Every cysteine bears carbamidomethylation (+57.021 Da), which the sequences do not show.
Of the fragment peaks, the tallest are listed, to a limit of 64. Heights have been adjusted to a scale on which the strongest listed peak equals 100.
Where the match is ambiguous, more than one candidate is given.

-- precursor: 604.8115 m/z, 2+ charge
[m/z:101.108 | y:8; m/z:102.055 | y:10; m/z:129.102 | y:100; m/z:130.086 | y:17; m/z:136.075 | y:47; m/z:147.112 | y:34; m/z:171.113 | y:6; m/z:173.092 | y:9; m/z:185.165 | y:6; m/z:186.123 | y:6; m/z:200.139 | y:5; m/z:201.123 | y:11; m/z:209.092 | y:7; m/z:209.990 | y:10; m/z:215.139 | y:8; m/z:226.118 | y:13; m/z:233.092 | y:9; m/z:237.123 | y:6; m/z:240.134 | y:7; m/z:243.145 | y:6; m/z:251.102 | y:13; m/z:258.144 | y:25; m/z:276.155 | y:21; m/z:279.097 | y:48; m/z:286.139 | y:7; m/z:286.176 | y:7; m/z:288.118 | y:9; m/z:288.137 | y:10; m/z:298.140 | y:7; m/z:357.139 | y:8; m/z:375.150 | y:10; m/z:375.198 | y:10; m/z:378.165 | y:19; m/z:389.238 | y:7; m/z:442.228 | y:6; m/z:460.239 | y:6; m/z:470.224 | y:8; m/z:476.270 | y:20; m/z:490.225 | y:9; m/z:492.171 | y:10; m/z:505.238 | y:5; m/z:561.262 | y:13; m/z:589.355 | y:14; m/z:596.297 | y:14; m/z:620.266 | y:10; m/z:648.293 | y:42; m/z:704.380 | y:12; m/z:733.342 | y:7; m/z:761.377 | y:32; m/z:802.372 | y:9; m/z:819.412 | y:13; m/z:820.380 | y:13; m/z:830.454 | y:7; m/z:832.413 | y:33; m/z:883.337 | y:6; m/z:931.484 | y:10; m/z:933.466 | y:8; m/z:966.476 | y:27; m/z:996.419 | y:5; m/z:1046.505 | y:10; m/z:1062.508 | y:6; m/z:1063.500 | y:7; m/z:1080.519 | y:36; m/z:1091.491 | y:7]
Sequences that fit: {"KNFDDISIEK": "confident, 99%"}
Formula: C53H85N13O19
Theoretical neutral mass: 1207.6085 Da
Intensity explained: 49%
Backbone bonds with an ion: 9 of 9
Measured neutral mass: 1207.608 Da
Cleavage: one end was not made by the enzyme
Residues the ladder does not order: none
Interpreted peaks:
[m/z:101.108 | y:8 | id:a1; m/z:102.055 | y:10 | id:imm E; m/z:129.102 | y:100 | id:y1-H2O; m/z:130.086 | y:17 | id:y1-NH3; m/z:136.075 | y:47 | id:?; m/z:147.112 | y:34 | id:y1; m/z:171.113 | y:6 | id:?; m/z:173.092 | y:9 | id:?; m/z:185.165 | y:6 | id:?; m/z:186.123 | y:6 | id:?; m/z:200.139 | y:5 | id:?; m/z:201.123 | y:11 | id:?; m/z:209.092 | y:7 | id:?; m/z:209.990 | y:10 | id:?; m/z:215.139 | y:8 | id:?; m/z:226.118 | y:13 | id:b2-NH3; m/z:233.092 | y:9 | id:?; m/z:237.123 | y:6 | id:?; m/z:240.134 | y:7 | id:?; m/z:243.145 | y:6 | id:b2; m/z:251.102 | y:13 | id:?; m/z:258.144 | y:25 | id:y2-H2O; m/z:276.155 | y:21 | id:y2; m/z:279.097 | y:48 | id:?; m/z:286.139 | y:7 | id:?; m/z:286.176 | y:7 | id:y5-H2O²⁺; m/z:288.118 | y:9 | id:?; m/z:288.137 | y:10 | id:?; m/z:298.140 | y:7 | id:?; m/z:357.139 | y:8 | id:?; m/z:375.150 | y:10 | id:?; m/z:375.198 | y:10 | id:?; m/z:378.165 | y:19 | id:?; m/z:389.238 | y:7 | id:y3; m/z:442.228 | y:6 | id:?; m/z:460.239 | y:6 | id:?; m/z:470.224 | y:8 | id:?; m/z:476.270 | y:20 | id:y4; m/z:490.225 | y:9 | id:?; m/z:492.171 | y:10 | id:NFDD internal; m/z:505.238 | y:5 | id:b4; m/z:561.262 | y:13 | id:?; m/z:589.355 | y:14 | id:y5; m/z:596.297 | y:14 | id:precursor-NH3²⁺; m/z:620.266 | y:10 | id:b5; m/z:648.293 | y:42 | id:?; m/z:704.380 | y:12 | id:y6; m/z:733.342 | y:7 | id:?; m/z:761.377 | y:32 | id:?; m/z:802.372 | y:9 | id:b7-H2O; m/z:819.412 | y:13 | id:y7; m/z:820.380 | y:13 | id:b7; m/z:830.454 | y:7 | id:?; m/z:832.413 | y:33 | id:?; m/z:883.337 | y:6 | id:?; m/z:931.484 | y:10 | id:?; m/z:933.466 | y:8 | id:b8; m/z:966.476 | y:27 | id:y8; m/z:996.419 | y:5 | id:?; m/z:1046.505 | y:10 | id:?; m/z:1062.508 | y:6 | id:b9; m/z:1063.500 | y:7 | id:y9-NH3; m/z:1080.519 | y:36 | id:y9; m/z:1091.491 | y:7 | id:?]

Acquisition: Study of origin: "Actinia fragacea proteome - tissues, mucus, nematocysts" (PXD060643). Source species: Actinia fragacea. SDT lysis with sonication (tissues homogenised), FASP with trypsin digestion, C18 desalting; nano-LC-MS/MS on PepMap C18 column, Q Exactive HF, positive mode, data-dependent top-15 acquisition. The sample: extract: SDT buffer protein extract, trypsin digest. Protein cleavage by trypsin. The instrument was Q Exactive HF.